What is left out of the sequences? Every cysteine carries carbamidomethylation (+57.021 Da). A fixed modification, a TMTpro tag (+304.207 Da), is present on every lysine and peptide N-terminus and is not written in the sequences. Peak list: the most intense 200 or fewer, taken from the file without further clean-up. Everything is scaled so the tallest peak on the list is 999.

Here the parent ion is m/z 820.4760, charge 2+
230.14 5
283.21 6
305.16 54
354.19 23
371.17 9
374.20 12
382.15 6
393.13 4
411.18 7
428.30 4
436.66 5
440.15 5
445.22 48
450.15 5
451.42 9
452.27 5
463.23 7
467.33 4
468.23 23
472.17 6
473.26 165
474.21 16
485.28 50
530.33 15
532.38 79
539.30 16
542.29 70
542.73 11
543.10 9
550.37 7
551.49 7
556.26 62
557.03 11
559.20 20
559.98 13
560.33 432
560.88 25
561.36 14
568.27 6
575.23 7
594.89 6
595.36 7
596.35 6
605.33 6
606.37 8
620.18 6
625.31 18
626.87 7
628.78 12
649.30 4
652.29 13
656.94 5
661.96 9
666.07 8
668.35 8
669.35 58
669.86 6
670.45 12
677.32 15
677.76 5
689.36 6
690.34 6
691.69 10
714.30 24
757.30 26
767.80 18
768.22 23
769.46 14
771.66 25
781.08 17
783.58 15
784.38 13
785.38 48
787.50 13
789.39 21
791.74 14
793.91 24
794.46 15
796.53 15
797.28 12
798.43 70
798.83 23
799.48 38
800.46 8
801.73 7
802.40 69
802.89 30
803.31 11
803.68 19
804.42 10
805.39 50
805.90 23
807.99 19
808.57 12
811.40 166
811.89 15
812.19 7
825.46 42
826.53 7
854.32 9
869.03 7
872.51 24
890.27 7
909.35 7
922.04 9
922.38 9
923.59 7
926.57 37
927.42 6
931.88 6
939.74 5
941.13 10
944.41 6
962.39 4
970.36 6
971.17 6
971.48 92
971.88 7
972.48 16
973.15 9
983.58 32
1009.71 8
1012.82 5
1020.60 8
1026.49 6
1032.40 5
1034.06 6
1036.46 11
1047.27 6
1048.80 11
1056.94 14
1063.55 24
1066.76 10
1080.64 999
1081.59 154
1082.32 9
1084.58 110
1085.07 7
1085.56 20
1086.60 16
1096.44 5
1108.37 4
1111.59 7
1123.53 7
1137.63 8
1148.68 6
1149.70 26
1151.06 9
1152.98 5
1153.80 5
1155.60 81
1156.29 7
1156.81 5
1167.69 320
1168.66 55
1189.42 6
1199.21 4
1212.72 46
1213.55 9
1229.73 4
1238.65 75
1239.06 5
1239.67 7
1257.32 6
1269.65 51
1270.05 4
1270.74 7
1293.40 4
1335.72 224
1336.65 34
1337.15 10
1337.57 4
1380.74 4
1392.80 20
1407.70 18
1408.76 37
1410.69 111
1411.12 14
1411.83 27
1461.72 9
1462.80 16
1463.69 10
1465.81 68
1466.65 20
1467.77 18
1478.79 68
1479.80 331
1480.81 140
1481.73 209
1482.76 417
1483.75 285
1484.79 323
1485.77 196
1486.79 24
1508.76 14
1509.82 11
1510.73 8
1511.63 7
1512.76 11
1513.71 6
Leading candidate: PASPGTGVIAGGPVR
Estimated confidence: very strong, 99%
Lower-ranked matches: none in contention
Mods: only the fixed ones
Molecular formula: C66[13C]7H123N19[15N]2O21
Monoisotopic mass: 1638.9378 Da
Precursor error: -0.2 ppm
Bond coverage: 13 of 14
From protein: Small ribosomal subunit protein uS5 (rpsE, A0ABY3WLP6)
Residues: 121-135
Species: Streptomyces formicae
Marked peaks:
* 485.28 = y5
* 556.26 = y6
* 669.35 = y7
* 825.46 = y9
* 926.57 = y10
* 983.58 = y11
* 1080.64 = y12
* 1167.69 = y13
* 1238.65 = y14
* 473.26 = b2
* 560.33 = b3
* 714.30 = b5
* 872.51 = b7
* 971.48 = b8
* 1084.58 = b9
* 1155.60 = b10
* 1212.72 = b11
* 1269.65 = b12
* 1465.81 = b14
* 354.19 = y3-NH3
* 468.23 = y5-NH3
* 1063.55 = y12-NH3
* 1149.70 = y13-H2O
* 542.29 = b3-H2O
* 798.43 = b6-NH3
* 445.22 = a2
* 532.38 = a3
* 811.40 = parent-H2O^2+
* 474.21 = b2 iso1
* 826.53 = y9 iso1
* 927.42 = y10 iso1
* 1081.59 = y12 iso1
* 1168.66 = y13 iso1
* 1213.55 = b11 iso1
* 1466.65 = b14 iso1

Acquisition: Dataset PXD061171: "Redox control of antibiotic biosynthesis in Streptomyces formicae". Material from Streptomyces formicae was analysed. Recorded for this sample: material: whole-cell biomass; medium: SFM agar; time: 5 days growth. Enzyme: trypsin. Acquired on Orbitrap Eclipse with CID. Fragment m/z values are accurate only to about 0.5.